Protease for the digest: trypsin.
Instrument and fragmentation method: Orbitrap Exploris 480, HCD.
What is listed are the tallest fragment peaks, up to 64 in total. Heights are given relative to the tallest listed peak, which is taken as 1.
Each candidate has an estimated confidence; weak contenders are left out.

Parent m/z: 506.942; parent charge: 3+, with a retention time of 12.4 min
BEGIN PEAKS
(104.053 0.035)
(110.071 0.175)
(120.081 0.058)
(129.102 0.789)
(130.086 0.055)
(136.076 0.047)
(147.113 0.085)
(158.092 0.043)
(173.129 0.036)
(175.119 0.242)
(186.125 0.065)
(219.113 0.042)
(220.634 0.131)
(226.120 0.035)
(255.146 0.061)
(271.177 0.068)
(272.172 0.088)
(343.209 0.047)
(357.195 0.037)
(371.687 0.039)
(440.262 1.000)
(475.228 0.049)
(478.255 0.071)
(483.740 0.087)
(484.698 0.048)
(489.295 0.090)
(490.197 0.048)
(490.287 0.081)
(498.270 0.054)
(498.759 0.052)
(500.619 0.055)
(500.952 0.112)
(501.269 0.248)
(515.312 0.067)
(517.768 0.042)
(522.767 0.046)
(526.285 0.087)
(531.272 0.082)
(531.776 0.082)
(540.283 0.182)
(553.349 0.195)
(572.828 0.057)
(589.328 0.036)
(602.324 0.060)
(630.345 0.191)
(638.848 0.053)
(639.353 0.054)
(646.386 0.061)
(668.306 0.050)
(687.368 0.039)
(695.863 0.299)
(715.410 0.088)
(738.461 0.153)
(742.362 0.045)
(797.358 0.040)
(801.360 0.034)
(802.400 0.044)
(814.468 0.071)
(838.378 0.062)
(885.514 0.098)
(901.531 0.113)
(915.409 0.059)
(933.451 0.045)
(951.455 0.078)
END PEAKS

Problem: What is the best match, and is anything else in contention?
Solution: KMDDKYGKLPAPR (0.99)

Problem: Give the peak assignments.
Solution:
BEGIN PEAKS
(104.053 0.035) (M immonium)
(110.071 0.175) (?)
(120.081 0.058) (?)
(129.102 0.789) (?)
(130.086 0.055) (?)
(136.076 0.047) (Y immonium)
(147.113 0.085) (?)
(158.092 0.043) (y1-NH3)
(173.129 0.036) (?)
(175.119 0.242) (y1)
(186.125 0.065) (internal-GK)
(219.113 0.042) (?)
(220.634 0.131) (y4²⁺)
(226.120 0.035) (?)
(255.146 0.061) (y2-NH3)
(271.177 0.068) (?)
(272.172 0.088) (y2)
(343.209 0.047) (y3)
(357.195 0.037) (?)
(371.687 0.039) (?)
(440.262 1.000) (y4)
(475.228 0.049) (b8-NH3²⁺)
(478.255 0.071) (?)
(483.740 0.087) (b8²⁺)
(484.698 0.048) (?)
(489.295 0.090) (?)
(490.197 0.048) (b4)
(490.287 0.081) (?)
(498.270 0.054) (?)
(498.759 0.052) (?)
(500.619 0.055) (?)
(500.952 0.112) (?)
(501.269 0.248) (precursor-NH3³⁺)
(515.312 0.067) (y9²⁺)
(517.768 0.042) (?)
(522.767 0.046) (?)
(526.285 0.087) (?)
(531.272 0.082) (b9-H2O²⁺)
(531.776 0.082) (b9-H2O²⁺+i)
(540.283 0.182) (b9²⁺)
(553.349 0.195) (y5)
(572.828 0.057) (y10²⁺)
(589.328 0.036) (?)
(602.324 0.060) (?)
(630.345 0.191) (y11²⁺)
(638.848 0.053) (?)
(639.353 0.054) (?)
(646.386 0.061) (?)
(668.306 0.050) (?)
(687.368 0.039) (?)
(695.863 0.299) (y12²⁺)
(715.410 0.088) (?)
(738.461 0.153) (y7)
(742.362 0.045) (?)
(797.358 0.040) (?)
(801.360 0.034) (?)
(802.400 0.044) (?)
(814.468 0.071) (?)
(838.378 0.062) (b7)
(885.514 0.098) (?)
(901.531 0.113) (y8)
(915.409 0.059) (?)
(933.451 0.045) (?)
(951.455 0.078) (?)
END PEAKS

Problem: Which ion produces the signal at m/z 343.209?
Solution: The peak at m/z 343.209 is assigned to y3, which represents the last 3 residues (APR), charge 1+.

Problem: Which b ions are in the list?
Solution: b4, b7, b8 and b9.

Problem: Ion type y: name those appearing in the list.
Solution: y1, y2, y3, y4, y5, y7, y8, y9, y10, y11 and y12.

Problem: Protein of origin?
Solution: Lipolytic protein G-D-S-L family (Amuc_1544, B2ULH8), residues 248 to 260.